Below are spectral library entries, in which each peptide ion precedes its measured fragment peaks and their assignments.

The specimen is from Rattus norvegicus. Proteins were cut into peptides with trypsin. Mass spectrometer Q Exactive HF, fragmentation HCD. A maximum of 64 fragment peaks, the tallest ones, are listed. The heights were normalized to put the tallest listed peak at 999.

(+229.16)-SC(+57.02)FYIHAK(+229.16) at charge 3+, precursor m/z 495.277
101.071 97
102.055 144
110.072 747 immonium H
120.081 446 immonium F
136.076 596 immonium Y
173.149 70
175.119 189
175.157 66
176.160 106
230.171 999 cleaved tag
248.181 138
267.655 77
292.689 338 y3(2+)
303.223 89
317.202 72 b1
331.218 243
351.730 68
359.214 72
360.216 88
376.276 825 y1
388.238 85
430.291 179 y2-NH3
437.250 77
443.295 104
447.315 638 y2
457.262 71
459.238 86
462.655 307
468.658 115
473.325 60
474.313 104
475.273 264
477.231 175 b2
486.322 59
487.316 181
489.367 97
497.316 59
504.336 103
534.304 559
562.357 213
578.336 60
584.374 321 y3
594.345 60
596.306 61 a3
615.917 67
616.368 91
617.415 61
622.337 167
624.302 379 b3
661.426 200
679.324 133
696.342 64
736.385 74
759.370 103 a4
762.474 184
780.372 117
787.368 383 b4
808.370 689
831.538 83
832.552 211
833.517 378
834.512 650
900.449 191 b5
921.446 74
Match probability: 0.99

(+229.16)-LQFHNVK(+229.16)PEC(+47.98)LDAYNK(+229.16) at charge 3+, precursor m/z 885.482
107.967 75
110.072 74 immonium H
136.076 76 immonium Y
138.055 60
159.092 135
175.119 103
204.086 66
230.171 362 cleaved tag
248.182 89
376.276 419 y1
471.312 70 b2
490.319 350 y2
572.320 77
574.745 111
587.330 88
618.377 170 b3
649.409 71
653.385 207 y3
662.906 65
663.410 999 b7(2+)
673.374 201
686.395 185
714.918 118
724.421 212 y4
747.422 192
755.418 329
768.436 66
772.395 274
773.427 978
776.459 214 b9(2+)
786.459 423
797.981 239
810.969 176
827.382 64
839.447 345 y5
841.432 76
852.451 59 b5-NH3
853.465 73
857.480 109
858.515 299
863.438 143
863.755 177
867.514 180
868.502 743
869.479 82 b5
876.461 79
879.815 217
932.402 102
933.485 159
934.472 73
952.534 197 y6
968.556 72 b6
972.531 152
1019.431 104
1048.521 74
1057.466 65
1073.587 117
1105.541 174
1118.492 66
1248.612 70
1249.655 77
1250.132 65
1250.652 81
1329.625 80 y9
Match probability: 0.90